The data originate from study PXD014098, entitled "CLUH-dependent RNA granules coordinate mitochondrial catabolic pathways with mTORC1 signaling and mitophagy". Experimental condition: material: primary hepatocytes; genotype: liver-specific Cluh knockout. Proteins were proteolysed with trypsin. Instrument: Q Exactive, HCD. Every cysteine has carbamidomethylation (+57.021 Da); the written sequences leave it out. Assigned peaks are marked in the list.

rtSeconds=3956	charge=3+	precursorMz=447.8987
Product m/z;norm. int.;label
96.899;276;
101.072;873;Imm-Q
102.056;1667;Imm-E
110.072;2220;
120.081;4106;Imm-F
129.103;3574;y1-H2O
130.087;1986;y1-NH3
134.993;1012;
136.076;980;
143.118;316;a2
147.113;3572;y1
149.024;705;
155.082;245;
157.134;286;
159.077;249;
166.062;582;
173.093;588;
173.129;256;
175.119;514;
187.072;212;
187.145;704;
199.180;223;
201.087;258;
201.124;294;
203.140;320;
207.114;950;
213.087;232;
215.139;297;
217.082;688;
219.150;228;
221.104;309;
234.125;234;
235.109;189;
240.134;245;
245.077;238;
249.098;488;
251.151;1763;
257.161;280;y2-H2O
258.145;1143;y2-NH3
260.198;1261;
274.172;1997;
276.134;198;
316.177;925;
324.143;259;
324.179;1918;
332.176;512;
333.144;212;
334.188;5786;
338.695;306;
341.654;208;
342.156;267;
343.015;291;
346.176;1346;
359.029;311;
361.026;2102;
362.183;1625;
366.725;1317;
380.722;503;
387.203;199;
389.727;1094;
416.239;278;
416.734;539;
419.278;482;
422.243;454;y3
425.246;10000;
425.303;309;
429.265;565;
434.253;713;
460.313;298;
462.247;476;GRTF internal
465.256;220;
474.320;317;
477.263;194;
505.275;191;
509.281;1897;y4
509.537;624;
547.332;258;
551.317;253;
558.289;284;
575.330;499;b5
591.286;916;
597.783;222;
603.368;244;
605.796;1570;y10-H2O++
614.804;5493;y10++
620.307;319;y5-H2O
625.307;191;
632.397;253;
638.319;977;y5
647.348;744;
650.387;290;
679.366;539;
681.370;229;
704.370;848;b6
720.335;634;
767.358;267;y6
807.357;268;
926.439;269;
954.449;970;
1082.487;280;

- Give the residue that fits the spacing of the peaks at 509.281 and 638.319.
  The step is 129.038; glutamate (E) has residue mass 129.043 and matches it.

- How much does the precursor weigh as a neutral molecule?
  The value is 1340.674 Da, the product of (m/z − 1.00728) and 3.

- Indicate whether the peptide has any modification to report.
  No, none.

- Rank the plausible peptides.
  #1 IGRTFEESFQK - 0.99